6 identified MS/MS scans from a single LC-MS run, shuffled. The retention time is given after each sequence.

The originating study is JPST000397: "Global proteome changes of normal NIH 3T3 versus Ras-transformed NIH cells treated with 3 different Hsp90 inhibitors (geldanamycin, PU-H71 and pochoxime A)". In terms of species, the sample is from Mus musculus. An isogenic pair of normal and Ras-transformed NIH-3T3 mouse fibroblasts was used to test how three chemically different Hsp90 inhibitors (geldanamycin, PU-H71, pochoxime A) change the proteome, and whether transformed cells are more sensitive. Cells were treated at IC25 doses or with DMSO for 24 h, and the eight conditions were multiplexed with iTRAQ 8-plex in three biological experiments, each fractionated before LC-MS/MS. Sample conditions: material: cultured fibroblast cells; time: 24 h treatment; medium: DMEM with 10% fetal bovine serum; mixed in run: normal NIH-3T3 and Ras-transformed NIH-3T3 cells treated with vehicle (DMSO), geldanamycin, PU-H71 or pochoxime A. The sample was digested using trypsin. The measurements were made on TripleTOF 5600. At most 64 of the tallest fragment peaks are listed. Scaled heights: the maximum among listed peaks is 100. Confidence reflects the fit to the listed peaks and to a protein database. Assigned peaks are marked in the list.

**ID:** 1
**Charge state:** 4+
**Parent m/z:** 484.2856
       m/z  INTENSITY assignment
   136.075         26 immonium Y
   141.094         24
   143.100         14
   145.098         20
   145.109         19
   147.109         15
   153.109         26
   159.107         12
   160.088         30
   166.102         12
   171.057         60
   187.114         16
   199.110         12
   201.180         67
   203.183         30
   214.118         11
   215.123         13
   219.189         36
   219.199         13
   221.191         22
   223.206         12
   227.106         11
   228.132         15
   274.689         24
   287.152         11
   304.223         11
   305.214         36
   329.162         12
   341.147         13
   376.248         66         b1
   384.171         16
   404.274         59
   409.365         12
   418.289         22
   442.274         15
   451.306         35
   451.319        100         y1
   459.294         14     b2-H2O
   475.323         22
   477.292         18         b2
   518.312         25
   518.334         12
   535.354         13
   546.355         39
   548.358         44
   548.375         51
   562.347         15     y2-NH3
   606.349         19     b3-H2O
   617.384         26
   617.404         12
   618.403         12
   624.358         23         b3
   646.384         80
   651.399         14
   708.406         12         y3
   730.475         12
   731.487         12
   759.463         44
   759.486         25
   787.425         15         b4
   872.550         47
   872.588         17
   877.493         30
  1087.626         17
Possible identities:
* (+304.21)-ATFYLNVLEQK(+304.21) (prob. 99%)
Retention time: 44.6 min

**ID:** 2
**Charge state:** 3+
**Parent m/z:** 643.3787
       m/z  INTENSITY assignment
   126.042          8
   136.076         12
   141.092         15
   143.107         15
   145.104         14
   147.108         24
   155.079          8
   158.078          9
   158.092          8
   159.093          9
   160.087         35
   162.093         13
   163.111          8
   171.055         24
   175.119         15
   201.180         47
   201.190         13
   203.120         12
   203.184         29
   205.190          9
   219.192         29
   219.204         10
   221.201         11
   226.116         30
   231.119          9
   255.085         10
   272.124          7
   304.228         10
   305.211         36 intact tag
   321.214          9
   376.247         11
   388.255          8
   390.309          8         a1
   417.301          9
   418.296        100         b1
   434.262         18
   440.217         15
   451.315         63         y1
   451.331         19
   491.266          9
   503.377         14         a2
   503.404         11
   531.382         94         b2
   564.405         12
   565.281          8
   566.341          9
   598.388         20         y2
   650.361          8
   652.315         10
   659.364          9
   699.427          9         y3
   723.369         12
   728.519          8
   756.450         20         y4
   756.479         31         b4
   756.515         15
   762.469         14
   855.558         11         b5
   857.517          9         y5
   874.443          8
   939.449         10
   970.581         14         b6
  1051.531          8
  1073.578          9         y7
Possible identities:
* (+304.21)-LLPQVDTTGTFK(+304.21) (prob. 99%)
Retention time: 36.2 min

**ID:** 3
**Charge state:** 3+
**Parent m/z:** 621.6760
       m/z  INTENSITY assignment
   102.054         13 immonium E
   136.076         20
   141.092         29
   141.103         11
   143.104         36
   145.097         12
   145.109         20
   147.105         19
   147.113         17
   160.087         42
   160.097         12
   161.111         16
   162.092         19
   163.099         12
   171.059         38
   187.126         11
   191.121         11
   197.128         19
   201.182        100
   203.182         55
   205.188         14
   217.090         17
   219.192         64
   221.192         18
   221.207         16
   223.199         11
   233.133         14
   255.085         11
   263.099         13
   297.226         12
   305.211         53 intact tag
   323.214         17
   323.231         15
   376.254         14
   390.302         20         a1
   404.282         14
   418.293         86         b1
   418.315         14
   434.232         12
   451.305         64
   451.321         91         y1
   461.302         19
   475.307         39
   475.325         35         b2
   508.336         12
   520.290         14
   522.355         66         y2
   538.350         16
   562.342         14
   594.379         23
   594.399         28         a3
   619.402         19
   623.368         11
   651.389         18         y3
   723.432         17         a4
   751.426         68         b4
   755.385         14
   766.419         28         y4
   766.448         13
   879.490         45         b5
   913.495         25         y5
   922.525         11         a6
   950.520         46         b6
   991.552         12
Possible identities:
* (+304.21)-LGFEQAFDEAK(+304.21) (prob. 99%)
Retention time: 37.6 min

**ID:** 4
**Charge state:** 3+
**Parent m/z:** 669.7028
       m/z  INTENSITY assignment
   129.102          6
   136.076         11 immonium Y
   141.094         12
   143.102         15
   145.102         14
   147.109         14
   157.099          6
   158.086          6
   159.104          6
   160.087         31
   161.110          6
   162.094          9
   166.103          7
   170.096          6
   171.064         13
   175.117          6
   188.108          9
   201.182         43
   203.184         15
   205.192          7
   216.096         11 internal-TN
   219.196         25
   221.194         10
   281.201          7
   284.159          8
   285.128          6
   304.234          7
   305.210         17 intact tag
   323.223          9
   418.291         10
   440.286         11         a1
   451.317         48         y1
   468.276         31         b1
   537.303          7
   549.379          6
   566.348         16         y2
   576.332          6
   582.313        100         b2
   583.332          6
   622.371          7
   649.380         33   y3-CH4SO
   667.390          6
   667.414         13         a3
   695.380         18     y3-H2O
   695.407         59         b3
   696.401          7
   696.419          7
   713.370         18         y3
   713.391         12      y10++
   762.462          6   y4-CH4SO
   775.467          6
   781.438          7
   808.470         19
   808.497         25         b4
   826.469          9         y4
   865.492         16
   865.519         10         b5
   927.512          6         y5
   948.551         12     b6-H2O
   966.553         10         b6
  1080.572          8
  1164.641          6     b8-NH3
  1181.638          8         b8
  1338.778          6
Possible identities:
* (+304.21)-YNILGTNTIM(+15.99)DK(+304.21) (prob. 99%)
Retention time: 32.7 min

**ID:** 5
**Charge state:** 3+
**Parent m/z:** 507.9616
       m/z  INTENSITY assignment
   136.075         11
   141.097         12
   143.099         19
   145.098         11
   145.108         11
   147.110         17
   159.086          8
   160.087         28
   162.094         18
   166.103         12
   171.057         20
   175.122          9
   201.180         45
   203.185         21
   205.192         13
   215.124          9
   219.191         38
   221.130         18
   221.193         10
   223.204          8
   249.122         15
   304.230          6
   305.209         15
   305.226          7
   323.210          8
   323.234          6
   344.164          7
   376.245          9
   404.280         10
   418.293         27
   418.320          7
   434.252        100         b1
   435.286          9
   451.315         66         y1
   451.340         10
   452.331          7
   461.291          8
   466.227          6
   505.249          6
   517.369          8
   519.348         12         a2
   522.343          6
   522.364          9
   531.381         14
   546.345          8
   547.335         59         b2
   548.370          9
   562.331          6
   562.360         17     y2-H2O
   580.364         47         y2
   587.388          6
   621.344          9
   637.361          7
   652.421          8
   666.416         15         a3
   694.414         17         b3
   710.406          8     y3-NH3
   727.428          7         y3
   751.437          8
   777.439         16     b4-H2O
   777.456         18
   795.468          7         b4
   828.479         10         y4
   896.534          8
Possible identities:
* (+304.21)-EIFTFEK(+304.21) (prob. 99%)
Retention time: 35.1 min

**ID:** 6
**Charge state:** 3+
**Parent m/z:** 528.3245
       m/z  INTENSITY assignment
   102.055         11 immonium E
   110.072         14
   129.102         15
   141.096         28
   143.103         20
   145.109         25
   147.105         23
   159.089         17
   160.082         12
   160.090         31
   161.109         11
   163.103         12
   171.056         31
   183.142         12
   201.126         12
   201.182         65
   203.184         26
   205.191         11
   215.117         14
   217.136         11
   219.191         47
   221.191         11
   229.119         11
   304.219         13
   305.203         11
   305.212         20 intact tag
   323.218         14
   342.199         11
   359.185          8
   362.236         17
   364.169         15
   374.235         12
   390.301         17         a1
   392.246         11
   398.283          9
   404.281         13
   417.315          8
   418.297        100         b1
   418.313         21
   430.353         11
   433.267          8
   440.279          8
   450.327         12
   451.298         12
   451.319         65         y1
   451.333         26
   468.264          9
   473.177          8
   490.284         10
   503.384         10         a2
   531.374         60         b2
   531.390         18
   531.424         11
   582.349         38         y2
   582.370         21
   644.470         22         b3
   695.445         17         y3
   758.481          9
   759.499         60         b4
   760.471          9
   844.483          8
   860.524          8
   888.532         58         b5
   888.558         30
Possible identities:
* (+304.21)-ILLDELMK(+304.21) (prob. 99%)
Retention time: 44.8 min